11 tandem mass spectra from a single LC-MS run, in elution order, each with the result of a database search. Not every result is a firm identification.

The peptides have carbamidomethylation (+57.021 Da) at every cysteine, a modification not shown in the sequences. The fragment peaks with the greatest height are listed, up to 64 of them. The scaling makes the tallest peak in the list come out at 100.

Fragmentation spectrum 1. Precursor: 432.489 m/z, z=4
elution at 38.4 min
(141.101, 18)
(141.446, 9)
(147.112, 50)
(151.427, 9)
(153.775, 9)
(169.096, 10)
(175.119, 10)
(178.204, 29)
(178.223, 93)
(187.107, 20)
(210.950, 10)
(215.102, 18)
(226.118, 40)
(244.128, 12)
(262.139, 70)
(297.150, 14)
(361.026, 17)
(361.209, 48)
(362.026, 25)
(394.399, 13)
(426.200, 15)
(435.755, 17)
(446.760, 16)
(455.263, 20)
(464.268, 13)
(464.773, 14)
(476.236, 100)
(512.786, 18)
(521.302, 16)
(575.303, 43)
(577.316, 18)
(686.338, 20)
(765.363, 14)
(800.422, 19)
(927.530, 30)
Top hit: KLKEDK[GG]APQVDVDK
Certainty: 45%
Other contenders: K[GG]LKEDKAPQVDVDK (35%); KLK[GG]EDKAPQVDVDK (20%)
The fragments leave the site open.
From protein: Glycine--tRNA ligase (GARS1, P41250)
Organism: Homo sapiens
Annotation for the first candidate: 476.236 = y4; 262.139 = y2; 147.112 = y1; 361.209 = y3; 575.303 = y5; 226.118 = PQ internal; 927.530 = b7; 455.263 = b7-18(2+); 686.338 = y6-17; 187.107 = VD-28 internal; 800.422 = y7; 512.786 = b8(2+); 141.101 = AP-28 internal; 215.102 = VD internal; 464.773 = b7(2+) 13C; 464.268 = b7(2+); 244.128 = y2-18; 169.096 = AP internal

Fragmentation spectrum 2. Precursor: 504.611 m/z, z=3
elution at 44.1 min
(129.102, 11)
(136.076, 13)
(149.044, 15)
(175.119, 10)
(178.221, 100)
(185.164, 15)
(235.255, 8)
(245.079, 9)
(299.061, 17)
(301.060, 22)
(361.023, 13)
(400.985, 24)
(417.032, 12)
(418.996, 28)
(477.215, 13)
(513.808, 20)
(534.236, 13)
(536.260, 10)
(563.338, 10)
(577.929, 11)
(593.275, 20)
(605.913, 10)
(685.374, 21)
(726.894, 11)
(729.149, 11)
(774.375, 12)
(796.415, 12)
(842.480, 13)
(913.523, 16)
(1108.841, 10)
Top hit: AADEVLAEAK[GG]KPR
Certainty: 55%
Other contenders: AADEVLAEAKK[GG]PR (45%)
The fragments leave the site open.
From protein: Parafibromin (CDC73, Q6P1J9)
Organism: Homo sapiens
Annotation for the first candidate: 685.374 = y11(2+); 513.808 = y8(2+); 913.523 = y7; 842.480 = y6; 175.119 = y1; 563.338 = y9(2+)

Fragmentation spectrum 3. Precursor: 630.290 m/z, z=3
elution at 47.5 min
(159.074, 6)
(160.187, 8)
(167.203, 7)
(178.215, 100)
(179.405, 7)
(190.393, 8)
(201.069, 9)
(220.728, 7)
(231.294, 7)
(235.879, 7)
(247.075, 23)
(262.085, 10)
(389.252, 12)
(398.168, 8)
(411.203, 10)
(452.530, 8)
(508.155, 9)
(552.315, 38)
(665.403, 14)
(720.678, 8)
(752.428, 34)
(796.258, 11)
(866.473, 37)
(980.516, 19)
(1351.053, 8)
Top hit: MDTCSSNLNNSIYK[GG]K
Certainty: 95%
Other contenders: -
Mods: a diglycine remnant of ubiquitin on K14
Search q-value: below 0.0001
From protein: Proteinase-activated receptor 1 (F2R, P25116)
Organism: Homo sapiens
Annotation: 552.315 = y3; 866.473 = y6; 752.428 = y5; 247.075 = b2; 980.516 = y7; 665.403 = y4; 389.252 = y2; 796.258 = b7; 262.085 = TC internal; 508.155 = b4

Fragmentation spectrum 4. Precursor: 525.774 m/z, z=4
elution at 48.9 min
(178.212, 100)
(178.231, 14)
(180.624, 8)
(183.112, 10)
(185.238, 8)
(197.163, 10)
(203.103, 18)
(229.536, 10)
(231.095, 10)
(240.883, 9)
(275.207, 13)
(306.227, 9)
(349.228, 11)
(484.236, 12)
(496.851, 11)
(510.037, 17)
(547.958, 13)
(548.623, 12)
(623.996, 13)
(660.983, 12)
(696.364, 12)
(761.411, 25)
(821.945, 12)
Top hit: TEDIHLFQQQVK[GG]EDKK
Certainty: 80%
Other contenders: TEDIHLFQQQVKEDK[GG]K (5%)
The fragments leave the site open.
From protein: Uncharacterized protein C3orf38 (C3orf38, Q5JPI3)
Organism: Homo sapiens
Annotation for the first candidate: 761.411 = y5; 203.103 = a2; 623.996 = y14(3+); 275.207 = y2; 547.958 = y12(3+); 696.364 = y10(2+); 231.095 = b2

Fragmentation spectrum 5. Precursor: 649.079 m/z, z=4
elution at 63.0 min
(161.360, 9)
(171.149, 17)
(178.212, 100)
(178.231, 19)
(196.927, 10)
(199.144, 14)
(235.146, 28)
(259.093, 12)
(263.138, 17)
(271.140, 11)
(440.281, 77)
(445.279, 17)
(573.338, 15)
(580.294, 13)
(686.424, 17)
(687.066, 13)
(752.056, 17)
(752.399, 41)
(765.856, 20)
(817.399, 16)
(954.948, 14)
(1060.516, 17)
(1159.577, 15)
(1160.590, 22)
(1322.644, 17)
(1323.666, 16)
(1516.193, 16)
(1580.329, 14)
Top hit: YVMTK[GG]HATIYPTEEELQAVQK
Certainty: 90%
Other contenders: -
Mods: a diglycine remnant of ubiquitin on K5
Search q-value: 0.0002
From protein: Zinc finger RNA-binding protein (ZFR, Q96KR1)
Organism: Homo sapiens
Annotation: 235.146 = a2; 445.279 = y4; 263.138 = b2; 686.424 = y6; 1322.644 = b10; 573.338 = y5; 1159.577 = b9; 580.294 = b9(2+)

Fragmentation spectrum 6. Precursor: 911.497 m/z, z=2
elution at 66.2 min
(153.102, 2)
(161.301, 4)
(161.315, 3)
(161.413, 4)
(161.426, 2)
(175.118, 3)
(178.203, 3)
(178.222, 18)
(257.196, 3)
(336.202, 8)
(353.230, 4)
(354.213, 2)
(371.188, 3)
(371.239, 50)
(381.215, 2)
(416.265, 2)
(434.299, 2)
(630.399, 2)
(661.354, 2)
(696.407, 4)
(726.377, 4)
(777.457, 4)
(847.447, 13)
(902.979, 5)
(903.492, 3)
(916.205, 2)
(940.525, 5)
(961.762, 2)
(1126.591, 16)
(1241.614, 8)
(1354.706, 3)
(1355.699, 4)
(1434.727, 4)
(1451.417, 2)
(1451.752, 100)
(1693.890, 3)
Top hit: KK[GG]PLDGEYFTLQIR
Certainty: 95%
Other contenders: -
Mods: a diglycine remnant of ubiquitin on K2
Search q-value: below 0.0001
From protein: Cellular tumor antigen p53 (TP53, P04637)
Organism: Homo sapiens
Annotation: 1451.752 = y12; 371.239 = b2; 1126.591 = y9; 847.447 = y13(2+); 1241.614 = y10; 902.979 = parent-17(2+); 940.525 = y7; 353.230 = b2-18; 1355.699 = y11 13C; 726.377 = y12(2+); 777.457 = y6; 1434.727 = y12-17; 696.407 = b5; 175.118 = y1; 1693.890 = y13; 1354.706 = y11; 630.399 = y5; 416.265 = y3; 354.213 = b2-17

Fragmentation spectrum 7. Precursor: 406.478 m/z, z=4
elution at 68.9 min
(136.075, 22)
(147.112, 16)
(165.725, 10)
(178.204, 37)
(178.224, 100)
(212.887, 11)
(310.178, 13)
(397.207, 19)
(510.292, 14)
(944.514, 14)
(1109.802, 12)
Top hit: TK[GG]IDWNKILSYK
Certainty: 50%
Other contenders: TKIDWNK[GG]ILSYK (40%)
The fragments leave the site open.
Annotation for the first candidate: 136.075 = Y immonium; 397.207 = y3; 147.112 = y1; 510.292 = y4; 310.178 = y2

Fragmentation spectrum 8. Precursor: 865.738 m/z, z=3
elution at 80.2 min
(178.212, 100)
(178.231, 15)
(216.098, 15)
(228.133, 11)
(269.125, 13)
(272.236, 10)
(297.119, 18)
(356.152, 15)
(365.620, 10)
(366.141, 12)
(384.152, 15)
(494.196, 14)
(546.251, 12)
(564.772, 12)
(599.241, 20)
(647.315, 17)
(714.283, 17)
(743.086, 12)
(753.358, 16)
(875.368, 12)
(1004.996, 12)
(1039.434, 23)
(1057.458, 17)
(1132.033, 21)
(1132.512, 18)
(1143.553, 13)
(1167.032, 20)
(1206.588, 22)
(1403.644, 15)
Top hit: [Gln->pyro-Glu]-QGGASQSDK[GG]TPEELFHPLGADSQV
Certainty: 90%
Other contenders: -
Mods: cyclisation to pyroglutamate on the N-terminus and a diglycine remnant of ubiquitin on K9
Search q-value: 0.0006
From protein: Solute carrier family 2, facilitated glucose transporter member 1 (SLC2A1, P11166)
Organism: Homo sapiens
Annotation: 1039.434 = b10-18; 1132.033 = b21(2+); 599.241 = b7; 1167.032 = b22-17(2+); 297.119 = b4; 1057.458 = b10; 714.283 = b8; 753.358 = PEELFH internal; 216.098 = GAS internal; 384.152 = b5; 494.196 = b6-18; 269.125 = a4; 546.251 = SDK[GG]T internal; 366.141 = b5-18; 228.133 = y2-18

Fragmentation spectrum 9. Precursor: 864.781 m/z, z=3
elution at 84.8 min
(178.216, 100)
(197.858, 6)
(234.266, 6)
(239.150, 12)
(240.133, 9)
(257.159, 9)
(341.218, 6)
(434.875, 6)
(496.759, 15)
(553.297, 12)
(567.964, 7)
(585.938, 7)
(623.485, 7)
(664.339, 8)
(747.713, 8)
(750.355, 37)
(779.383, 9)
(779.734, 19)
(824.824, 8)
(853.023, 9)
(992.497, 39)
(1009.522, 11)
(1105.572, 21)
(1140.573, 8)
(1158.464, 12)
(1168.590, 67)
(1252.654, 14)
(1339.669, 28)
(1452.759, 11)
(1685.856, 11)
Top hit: KQPPSDAALTMLSFIK[GG]SNCTLR
Certainty: 90%
Other contenders: -
Mods: a diglycine remnant of ubiquitin on K16
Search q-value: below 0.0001
From protein: E3 ubiquitin-protein ligase RNF213 (RNF213, Q63HN8)
Organism: Homo sapiens
Annotation: 1168.590 = y20(2+); 992.497 = y7; 750.355 = y6; 1339.669 = y10; 1105.572 = y8; 496.759 = y7(2+); 1252.654 = y9; 553.297 = y8(2+); 239.150 = b2-18; 1009.522 = b10; 1452.759 = y11; 240.133 = b2-17; 257.159 = b2; 1140.573 = b11

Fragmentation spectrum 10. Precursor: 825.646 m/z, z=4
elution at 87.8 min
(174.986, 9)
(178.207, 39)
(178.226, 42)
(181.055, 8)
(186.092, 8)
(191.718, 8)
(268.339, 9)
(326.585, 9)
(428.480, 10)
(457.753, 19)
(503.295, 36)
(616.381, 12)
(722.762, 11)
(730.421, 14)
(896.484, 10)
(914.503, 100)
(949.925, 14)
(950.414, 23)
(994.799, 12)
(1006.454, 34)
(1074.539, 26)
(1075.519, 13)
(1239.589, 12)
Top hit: SK[GG]DYEFM[Oxidation]WNPHLGYILTCPSNLGTGLR
Certainty: 90%
Other contenders: -
Mods: a diglycine remnant of ubiquitin on K2 and oxidation on M7
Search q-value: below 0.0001
From protein: Creatine kinase B-type (CKB, P12277)
Organism: Homo sapiens
Annotation: 914.503 = y9; 503.295 = y5; 1006.454 = b15(2+); 1074.539 = y10; 457.753 = y9(2+); 730.421 = y7; 949.925 = b14(2+); 616.381 = y6; 896.484 = y9-18

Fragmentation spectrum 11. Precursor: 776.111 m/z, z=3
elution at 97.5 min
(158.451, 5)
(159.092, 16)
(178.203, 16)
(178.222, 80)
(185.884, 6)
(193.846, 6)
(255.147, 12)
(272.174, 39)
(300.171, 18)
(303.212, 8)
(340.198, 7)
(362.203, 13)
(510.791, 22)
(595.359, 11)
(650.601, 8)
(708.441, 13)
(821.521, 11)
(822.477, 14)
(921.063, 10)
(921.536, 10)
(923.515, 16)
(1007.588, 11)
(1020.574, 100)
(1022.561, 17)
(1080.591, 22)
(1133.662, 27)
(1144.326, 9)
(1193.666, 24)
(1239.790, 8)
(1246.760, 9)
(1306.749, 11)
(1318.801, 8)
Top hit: WLGEPIK[GG]AAILPTSIFLTNK
Certainty: 90%
Other contenders: -
Mods: a diglycine remnant of ubiquitin on K7
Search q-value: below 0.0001
From protein: Protein arginine N-methyltransferase 5 (PRMT5, O14744)
Organism: Homo sapiens
Annotation: 1020.574 = y9; 272.174 = a2; 1133.662 = y10; 1193.666 = b10; 1080.591 = b9; 510.791 = y9(2+); 300.171 = b2; 159.092 = W immonium; 923.515 = y8; 822.477 = y7; 362.203 = y3; 708.441 = PIK[GG]AAI internal; 595.359 = PIK[GG]AA internal; 1306.749 = b11; 921.063 = y16(2+); 1246.760 = y11

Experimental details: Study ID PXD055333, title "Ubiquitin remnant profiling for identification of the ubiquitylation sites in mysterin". The sample was prepared from Homo sapiens. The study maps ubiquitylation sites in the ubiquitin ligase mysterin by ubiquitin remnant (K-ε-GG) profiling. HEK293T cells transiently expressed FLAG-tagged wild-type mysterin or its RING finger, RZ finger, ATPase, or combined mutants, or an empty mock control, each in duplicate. Sample conditions: strain: HEK293T; material: cells; genotype: mysterin RZ finger mutant (H4509A) overexpression; extract: K-ε-GG ubiquitin remnant peptide enrichment. The sample was digested using trypsin. Run on Orbitrap Fusion Lumos, fragmented with HCD.